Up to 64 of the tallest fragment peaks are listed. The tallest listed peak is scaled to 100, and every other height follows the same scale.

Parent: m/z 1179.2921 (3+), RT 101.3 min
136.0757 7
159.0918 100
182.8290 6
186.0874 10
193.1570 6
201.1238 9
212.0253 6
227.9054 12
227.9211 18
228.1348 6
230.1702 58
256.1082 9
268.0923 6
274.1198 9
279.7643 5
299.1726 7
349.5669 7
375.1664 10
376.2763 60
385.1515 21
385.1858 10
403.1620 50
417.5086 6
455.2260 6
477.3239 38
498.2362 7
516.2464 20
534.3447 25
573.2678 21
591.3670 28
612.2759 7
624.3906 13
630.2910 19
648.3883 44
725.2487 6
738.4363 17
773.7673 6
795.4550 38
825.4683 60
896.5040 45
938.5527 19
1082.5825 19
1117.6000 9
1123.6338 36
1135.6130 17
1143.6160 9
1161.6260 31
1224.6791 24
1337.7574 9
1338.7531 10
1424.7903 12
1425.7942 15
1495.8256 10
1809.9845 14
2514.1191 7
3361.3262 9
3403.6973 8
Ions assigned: {"376.2763": "y1", "477.3239": "y2", "624.3906": "y3", "738.4363": "y4", "825.4683": "y5", "938.5527": "y6", "1123.6338": "y8", "1224.6791": "y9", "1337.7574": "y10", "1424.7903": "y11", "1495.8256": "y12", "1809.9845": "y16", "403.1620": "b3", "516.2464": "b4", "573.2678": "b5", "630.2910": "b6", "385.1515": "b3-H2O", "498.2362": "b4-H2O", "612.2759": "b6-H2O", "375.1664": "a3", "186.0874": "GQ internal", "201.1238": "SL internal", "228.1348": "QV internal", "256.1082": "SW-H2O internal", "274.1198": "SW internal", "299.1726": "LGQ internal", "159.0918": "Imm-W", "230.1702": "tag ion", "1338.7531": "y10 iso1", "1425.7942": "y11 iso1"}
Peptide candidates:
1. (+42.01)-SSWLGGLGSGLGQSLGQVGGSLASLTGQISNFTK(+229.16) (prob. 90%)
Modifications: acetylation on the N-terminus and a TMT 6/10/11-plex tag on K34 | Error: +0.7 ppm | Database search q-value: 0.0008 | Source protein: Thyroid receptor-interacting protein 11 (TRIP11, Q15643) | Residues: 2-35 | Observed mass: 3534.854 Da

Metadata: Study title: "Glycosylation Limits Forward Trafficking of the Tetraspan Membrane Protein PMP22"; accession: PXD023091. Source species: Homo sapiens. Conditions of this sample: strain: HEK293; material: cell lysate; treatment: anti-myc co-immunoprecipitation (PMP22 bait); extract: anti-myc immunoprecipitate; method: TMT 6-plex, MudPIT LC-MS/MS. Digestion of the proteins employed trypsin. Method used for fragmentation: HCD.